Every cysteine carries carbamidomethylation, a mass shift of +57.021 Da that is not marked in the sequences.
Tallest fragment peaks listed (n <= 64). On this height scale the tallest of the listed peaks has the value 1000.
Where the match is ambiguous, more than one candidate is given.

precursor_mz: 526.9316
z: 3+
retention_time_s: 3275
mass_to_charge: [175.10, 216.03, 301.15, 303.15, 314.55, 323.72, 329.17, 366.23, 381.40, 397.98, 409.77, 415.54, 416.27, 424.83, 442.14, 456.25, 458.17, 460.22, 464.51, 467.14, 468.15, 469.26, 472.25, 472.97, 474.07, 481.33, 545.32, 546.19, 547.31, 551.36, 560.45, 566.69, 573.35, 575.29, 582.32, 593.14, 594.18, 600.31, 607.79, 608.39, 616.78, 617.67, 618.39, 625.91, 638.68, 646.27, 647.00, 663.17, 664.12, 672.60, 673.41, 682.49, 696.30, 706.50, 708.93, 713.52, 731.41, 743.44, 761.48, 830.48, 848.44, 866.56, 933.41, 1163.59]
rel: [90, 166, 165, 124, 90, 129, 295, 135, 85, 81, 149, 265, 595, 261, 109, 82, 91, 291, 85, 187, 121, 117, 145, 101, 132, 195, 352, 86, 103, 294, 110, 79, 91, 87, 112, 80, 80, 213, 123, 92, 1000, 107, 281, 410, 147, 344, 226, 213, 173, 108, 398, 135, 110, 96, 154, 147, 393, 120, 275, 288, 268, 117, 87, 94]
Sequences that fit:
#1 SGAIMSALSDTEIQR, probability 0.99
Molecular formula: C64H111N19O25S
Intensity explained: 63%
Cleavages seen: 12 of 14
Explained peaks:
  175.10 y1
  216.03 b3
  303.15 y2
  323.72 y5^2+
  329.17 b4
  366.23 b8^2+
  381.40 y6^2+
  409.77 b9^2+
  416.27 y3
  424.83 y7^2+
  460.22 b5
  467.14 b10^2+
  481.33 y8^2+
  545.32 y4
  546.19 y4 13C
  547.31 b6
  560.45 y10^2+
  573.35 b12-18^2+
  582.32 b12^2+
  600.31 b7-18
  616.78 y11-18^2+
  618.39 b7
  625.91 y11^2+
  646.27 y5
  673.41 y12-18^2+
  682.49 y12^2+
  731.41 b8
  761.48 y6
  848.44 y7
  933.41 b10
  1163.59 b12

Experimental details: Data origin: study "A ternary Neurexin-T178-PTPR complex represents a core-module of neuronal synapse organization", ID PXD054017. The study covers Mus musculus and Rattus norvegicus. Recorded for this sample: material: brain membrane fraction; treatment: affinity purification with anti-XKR6; method: Orbitrap Elite, CID top10. Protein digestion was performed with trypsin. MS2 fragmentation method: CID. The fragment scans are low resolution (about ±0.5 m/z).